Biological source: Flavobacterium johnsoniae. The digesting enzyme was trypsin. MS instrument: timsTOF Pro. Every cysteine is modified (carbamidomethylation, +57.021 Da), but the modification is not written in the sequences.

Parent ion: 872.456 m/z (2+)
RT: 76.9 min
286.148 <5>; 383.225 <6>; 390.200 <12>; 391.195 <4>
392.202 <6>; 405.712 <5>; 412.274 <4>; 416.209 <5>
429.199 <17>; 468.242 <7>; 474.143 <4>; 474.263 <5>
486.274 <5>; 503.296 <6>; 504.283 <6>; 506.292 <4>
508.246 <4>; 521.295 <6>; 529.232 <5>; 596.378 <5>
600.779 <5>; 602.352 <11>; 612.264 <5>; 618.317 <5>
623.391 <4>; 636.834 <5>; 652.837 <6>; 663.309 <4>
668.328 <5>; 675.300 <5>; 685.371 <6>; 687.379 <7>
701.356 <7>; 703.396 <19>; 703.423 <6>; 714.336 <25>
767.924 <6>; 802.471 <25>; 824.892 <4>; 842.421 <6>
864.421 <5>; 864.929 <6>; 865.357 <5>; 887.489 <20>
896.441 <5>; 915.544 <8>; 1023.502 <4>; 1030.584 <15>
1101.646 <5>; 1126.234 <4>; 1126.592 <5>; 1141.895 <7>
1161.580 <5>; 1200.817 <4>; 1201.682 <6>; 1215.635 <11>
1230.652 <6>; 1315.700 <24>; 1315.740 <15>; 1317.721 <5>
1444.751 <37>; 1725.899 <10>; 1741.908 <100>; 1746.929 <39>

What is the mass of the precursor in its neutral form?
Subtract 1.00728 from the m/z and multiply the result by 2: 1742.897 Da.

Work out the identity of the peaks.
m/z 390.200: y3 +NEK
m/z 602.352: y5 +VL
m/z 703.396: y6 +T
m/z 802.471: y7 +V
m/z 915.544: y8 +I
m/z 1030.584: y9 +D
m/z 1315.700: y12 +N[Deamidated]GL
m/z 1444.751: y13 +E
m/z 429.199: b4
m/z 714.336: b7 +N[Deamidated]GL
m/z 1023.502: b10-H2O

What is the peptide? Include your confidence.
ADLEN[Deamidated]GLDIVTVLNEK (prob. 90%)

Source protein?
Tyrosine--tRNA ligase (tyrS, A5FMI1), residues 358 to 373.

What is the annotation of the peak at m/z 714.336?
Ion: b7. m/z: 714.336. Corresponds to the first 7 residues (ADLENGL), charge 1+.

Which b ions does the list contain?
b4 and b7.